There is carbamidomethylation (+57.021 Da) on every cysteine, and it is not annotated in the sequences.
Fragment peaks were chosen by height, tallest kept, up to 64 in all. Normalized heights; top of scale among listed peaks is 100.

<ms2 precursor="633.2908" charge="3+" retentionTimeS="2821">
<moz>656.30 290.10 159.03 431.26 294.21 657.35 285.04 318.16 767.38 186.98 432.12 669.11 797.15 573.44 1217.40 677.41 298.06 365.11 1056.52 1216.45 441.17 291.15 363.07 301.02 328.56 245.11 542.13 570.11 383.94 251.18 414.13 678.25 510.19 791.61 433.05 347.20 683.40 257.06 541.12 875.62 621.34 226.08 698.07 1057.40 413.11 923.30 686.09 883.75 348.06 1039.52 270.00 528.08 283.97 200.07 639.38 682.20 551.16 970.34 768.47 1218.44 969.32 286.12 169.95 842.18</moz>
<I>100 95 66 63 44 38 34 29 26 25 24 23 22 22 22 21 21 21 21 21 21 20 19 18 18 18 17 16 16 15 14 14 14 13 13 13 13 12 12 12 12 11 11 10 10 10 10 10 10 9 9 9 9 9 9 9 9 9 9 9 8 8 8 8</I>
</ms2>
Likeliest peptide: MWNLHCSGQQPQHFK
Probability correct: 0.99
PTMs: only the fixed ones; Calculated mass: 1896.8512 Da; Precursor mass error: -0.3 ppm; Cleavages seen: 7 of 14; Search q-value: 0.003; Residues the ladder does not order: M1-W2, N3-L4, S7-Q10, P11-Q12, F14-K15
Explained peaks: 294.21 is y2, 431.26 is y3, 656.30 is y5, 1056.52 is y9, 1216.45 is y10, 677.41 is y11²⁺, 318.16 is b2, 767.38 is y6-NH3, 1039.52 is y9-NH3, 290.10 is a2, 414.13 is b3-H2O or y3-NH3, 159.03 is immonium W, 657.35 is y5+i, 768.47 is y6-NH3+i, 1057.40 is y9+i

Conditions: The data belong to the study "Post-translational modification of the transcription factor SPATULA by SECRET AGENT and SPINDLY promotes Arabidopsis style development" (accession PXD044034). Source organism: Arabidopsis thaliana. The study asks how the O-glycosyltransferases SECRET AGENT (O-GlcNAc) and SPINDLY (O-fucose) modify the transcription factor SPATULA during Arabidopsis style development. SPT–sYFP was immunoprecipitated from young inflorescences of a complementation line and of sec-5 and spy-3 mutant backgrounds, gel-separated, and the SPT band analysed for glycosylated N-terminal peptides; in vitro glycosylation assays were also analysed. The sample: material: inflorescence. Enzymatic digestion was performed using trypsin. The peptide ions were fragmented by HCD; the mass spectrometer was Orbitrap Fusion. The fragment scans are low resolution (about ±0.5 m/z).